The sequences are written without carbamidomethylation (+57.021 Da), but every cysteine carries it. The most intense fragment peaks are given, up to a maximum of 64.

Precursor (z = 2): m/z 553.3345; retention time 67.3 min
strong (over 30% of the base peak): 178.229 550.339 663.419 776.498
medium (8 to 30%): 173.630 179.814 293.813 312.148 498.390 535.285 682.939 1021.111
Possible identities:
1. ESLLLYVLR 90%
Mods: none | Theoretical neutral mass: 1104.6543 Da | Error: +0.1 ppm | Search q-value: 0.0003 | Observed mass: 1104.654 Da
Marked peaks: 550.339 [y4], 663.419 [y5], 776.498 [y6]

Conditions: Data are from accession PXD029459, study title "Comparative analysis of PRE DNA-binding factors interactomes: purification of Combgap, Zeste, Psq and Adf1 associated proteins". The sample comes from Drosophila melanogaster. Recorded for this sample: strain: S2 cells; material: nuclear extract; extract: immunoprecipitation eluate. Proteins were cut into peptides with trypsin. Spectra were acquired on Orbitrap Fusion Lumos.